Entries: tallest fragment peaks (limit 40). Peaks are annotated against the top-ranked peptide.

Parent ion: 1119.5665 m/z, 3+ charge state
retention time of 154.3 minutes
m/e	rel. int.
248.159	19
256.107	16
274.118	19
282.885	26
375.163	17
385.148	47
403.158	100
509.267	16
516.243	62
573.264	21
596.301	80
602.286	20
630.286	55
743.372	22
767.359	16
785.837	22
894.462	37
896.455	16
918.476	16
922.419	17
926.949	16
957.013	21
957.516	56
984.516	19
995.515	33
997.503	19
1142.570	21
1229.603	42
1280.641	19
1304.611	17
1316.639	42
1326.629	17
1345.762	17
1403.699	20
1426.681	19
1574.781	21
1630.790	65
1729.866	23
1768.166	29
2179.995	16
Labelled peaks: 403.158 -> b3, 596.301 -> y5, 1630.790 -> y16, 516.243 -> b4, 630.286 -> b6, 385.148 -> b3-H2O, 1316.639 -> y12, 1229.603 -> y11, 894.462 -> y8, 995.515 -> y9, 1729.866 -> y17, 743.372 -> b7, 573.264 -> b5, 1142.570 -> y10, 602.286 -> a6, 274.118 -> internal SW, 248.159 -> y2, 375.163 -> a3, 509.267 -> y4, 256.107 -> internal SW-H2O
Top candidate: (ac)-SSWLGGIGSGLGQSLGQVGGSLSSFTGQISNFTK (prob. 0.90)
Elemental formula: C147H230N40O50
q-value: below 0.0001
Observed mass: 3355.678 Da
Order taken from the database: S1-W3, G8-Q17, G19-L22, G27-I29, N31-F32, T33-K34

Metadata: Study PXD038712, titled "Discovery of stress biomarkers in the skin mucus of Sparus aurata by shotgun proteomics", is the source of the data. This one is from Sparus aurata. Sample details: material: skin mucus; treatment: repeated net-handling. Peptides were produced with trypsin as the protease. Spectrometer: Q Exactive.